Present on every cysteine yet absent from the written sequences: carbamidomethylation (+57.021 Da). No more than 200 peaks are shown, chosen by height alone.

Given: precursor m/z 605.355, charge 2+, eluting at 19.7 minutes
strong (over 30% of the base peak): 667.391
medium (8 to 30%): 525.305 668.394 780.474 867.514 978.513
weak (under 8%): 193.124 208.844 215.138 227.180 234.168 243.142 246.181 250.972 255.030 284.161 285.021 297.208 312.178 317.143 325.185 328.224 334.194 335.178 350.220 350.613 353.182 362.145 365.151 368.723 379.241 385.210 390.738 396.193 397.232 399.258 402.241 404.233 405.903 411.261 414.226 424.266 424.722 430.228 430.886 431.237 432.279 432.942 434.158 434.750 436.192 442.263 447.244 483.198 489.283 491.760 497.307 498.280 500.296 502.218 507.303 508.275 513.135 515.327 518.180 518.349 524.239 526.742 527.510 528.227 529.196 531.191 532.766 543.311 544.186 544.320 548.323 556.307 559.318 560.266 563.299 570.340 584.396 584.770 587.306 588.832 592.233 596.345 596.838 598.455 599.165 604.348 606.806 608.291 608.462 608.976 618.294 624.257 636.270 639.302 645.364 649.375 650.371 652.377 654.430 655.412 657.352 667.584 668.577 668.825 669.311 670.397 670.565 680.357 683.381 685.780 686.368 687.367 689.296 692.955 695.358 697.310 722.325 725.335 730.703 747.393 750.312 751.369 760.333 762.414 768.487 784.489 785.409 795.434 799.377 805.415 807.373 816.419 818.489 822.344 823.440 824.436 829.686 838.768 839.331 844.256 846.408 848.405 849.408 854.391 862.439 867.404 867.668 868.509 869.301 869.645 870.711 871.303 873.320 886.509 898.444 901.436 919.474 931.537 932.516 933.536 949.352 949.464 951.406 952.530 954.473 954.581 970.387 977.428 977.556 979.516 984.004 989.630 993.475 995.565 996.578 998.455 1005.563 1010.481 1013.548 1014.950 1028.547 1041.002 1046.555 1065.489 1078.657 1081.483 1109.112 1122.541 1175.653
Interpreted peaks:
b2: 215.138
b3-H2O: 325.185
y6^2: 334.194
y7^2: 390.738
b4: 430.228
y9-H2O^2: 489.283
y9^2: 498.280
b5-H2O: 525.305
b5: 543.311
y5: 570.340
parent-H2O^2: 596.345
parent-NH3^2: 596.838
y6-NH3: 650.371
y6: 667.391
y6 M+1: 668.394
y7: 780.474
y8: 867.514
y9-H2O: 977.556
y9: 995.565
Rank 1: LTQSLPPGLQR
Confidence: 99%
Modified residues: none; Formula: C53H92N16O16; Monoisotopic mass: 1208.6877 Da; Intensity explained: 51%; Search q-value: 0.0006; From protein: 60S ribosomal protein L38 (L914_11494, W2IQQ0); Residues: 56-66; Protein's organism: Phytophthora nicotianae

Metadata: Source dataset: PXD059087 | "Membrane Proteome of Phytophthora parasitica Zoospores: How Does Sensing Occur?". In terms of species, the sample is from Phytophthora nicotianae. Conditions of this sample: material: zoospore flagella membrane fraction; time: zoospore stage; medium: V8 liquid medium, then 2% water agar for 7 days, zoospores released in water; extract: membrane-enriched (Mem-PER), SDS-PAGE gel band in-gel tryptic digest. The digestion used trypsin. Measured on timsTOF Pro.